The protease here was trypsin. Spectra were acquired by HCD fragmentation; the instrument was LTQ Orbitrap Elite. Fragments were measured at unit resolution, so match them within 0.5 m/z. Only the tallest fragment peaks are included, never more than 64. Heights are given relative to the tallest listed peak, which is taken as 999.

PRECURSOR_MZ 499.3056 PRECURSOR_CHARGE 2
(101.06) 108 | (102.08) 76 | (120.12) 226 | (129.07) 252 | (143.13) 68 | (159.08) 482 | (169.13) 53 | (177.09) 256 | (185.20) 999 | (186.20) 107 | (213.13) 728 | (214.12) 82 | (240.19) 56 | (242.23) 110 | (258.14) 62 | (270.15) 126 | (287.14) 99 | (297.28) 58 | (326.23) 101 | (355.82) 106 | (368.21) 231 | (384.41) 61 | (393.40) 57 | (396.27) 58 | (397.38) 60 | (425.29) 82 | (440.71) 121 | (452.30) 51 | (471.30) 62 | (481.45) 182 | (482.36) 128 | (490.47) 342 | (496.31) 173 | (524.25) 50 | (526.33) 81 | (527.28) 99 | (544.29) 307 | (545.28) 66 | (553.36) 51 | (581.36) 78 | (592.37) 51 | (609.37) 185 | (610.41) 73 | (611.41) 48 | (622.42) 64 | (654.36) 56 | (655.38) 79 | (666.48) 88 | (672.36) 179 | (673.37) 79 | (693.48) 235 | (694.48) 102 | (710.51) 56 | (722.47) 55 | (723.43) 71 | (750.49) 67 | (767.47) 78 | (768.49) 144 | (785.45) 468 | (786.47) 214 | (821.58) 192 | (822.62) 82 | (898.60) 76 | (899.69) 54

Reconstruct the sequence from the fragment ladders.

The uncharged mass of the precursor at m/z 499.3056 (2+) is 996.597 Da.

Reading the y ions from the C-terminus, with water plus a proton (19.018) as the start:
y1 120.12: +101.10 = T
y2 177.09: +56.97 = G
y 544.29: +367.20 = an unread stretch
y 672.36: +128.07 = K/Q
y 785.45: +113.09 = L/I
y 898.60: +113.15 = L/I
The last y ion falls 99.00 short of MH+, which corresponds to V

b ladder as read from the N-terminus, with a proton (1.007) as the base:
b2 213.13: +212.12 = possibly D + P, or L/I + V
b3 326.23: +113.10 = L/I
b 622.42: +296.19 = an unread stretch
b 693.48: +71.06 = A
b 821.58: +128.10 = K/Q
Difference between MH+ less water and the last b ion: 158.01 = possibly A + S, or G + T

Between the cleavages of b 622.42 and y 544.29, by the precursor mass: 168.10 = possibly A + P

Result: VLL(K/Q)<168.10>A(K/Q)GT, incomplete where a mass is shown. L is written for L/I.

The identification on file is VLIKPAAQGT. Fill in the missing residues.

168.10: PA, 168.090 by calculation
The peptide's calculated mass is 996.597 Da.

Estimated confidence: 99%
Assigned peaks:
y1: 120.12
y2-H2O: 159.08
y2: 177.09
a2: 185.20
b2: 213.13
y3-H2O: 287.14
b3: 326.23
y8++: 393.40
precursor-H2O++: 490.47
y6-NH3: 527.28
y6: 544.29
y6 M+1: 545.28
b6: 622.42
y7-H2O: 654.36
y7-NH3: 655.38
y7: 672.36
y7 M+1: 673.37
b7: 693.48
b7 M+1: 694.48
y8-H2O: 767.47
y8: 785.45
y8 M+1: 786.47
b8: 821.58
b8 M+1: 822.62
y9: 898.60
y9 M+1: 899.69